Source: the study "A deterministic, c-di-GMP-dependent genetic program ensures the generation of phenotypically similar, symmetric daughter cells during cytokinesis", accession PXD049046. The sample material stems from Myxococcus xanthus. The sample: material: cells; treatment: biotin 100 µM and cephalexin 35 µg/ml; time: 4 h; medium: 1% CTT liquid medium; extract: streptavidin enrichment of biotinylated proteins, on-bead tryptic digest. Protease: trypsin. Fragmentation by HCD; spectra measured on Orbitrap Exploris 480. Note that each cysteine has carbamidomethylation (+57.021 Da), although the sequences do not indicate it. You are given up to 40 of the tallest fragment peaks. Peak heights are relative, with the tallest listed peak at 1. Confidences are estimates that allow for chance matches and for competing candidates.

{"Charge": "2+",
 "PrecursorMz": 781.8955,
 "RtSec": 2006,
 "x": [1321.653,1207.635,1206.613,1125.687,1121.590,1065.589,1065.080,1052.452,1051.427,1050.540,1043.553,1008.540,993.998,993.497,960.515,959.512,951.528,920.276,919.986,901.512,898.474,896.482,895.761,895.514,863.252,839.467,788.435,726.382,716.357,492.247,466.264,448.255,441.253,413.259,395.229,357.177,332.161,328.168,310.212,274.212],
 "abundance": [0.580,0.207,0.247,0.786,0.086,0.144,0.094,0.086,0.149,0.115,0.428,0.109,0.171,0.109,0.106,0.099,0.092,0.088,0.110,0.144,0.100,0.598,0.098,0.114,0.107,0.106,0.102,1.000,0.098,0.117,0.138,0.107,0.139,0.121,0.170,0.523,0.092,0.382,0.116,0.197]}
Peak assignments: int(PYA) at 332.161, b3 at 357.177, y3 at 395.229, y4-H2O at 448.255, y4 at 466.264, y12-H2O 2+ at 716.357, y6 at 726.382, y7 at 839.467, y8 at 896.482, y9 at 1043.553, y10 at 1206.613, y11 at 1321.653
ID: LQDYFGLPYAFTK
ID confidence: 99%
Molecular formula: C77H107N15O20 | Precursor mass error: -3.3 ppm | Cleavages seen: 8 of 12 | Residues whose order the peaks leave open: L1-Q2, P8-Y9, F11-K13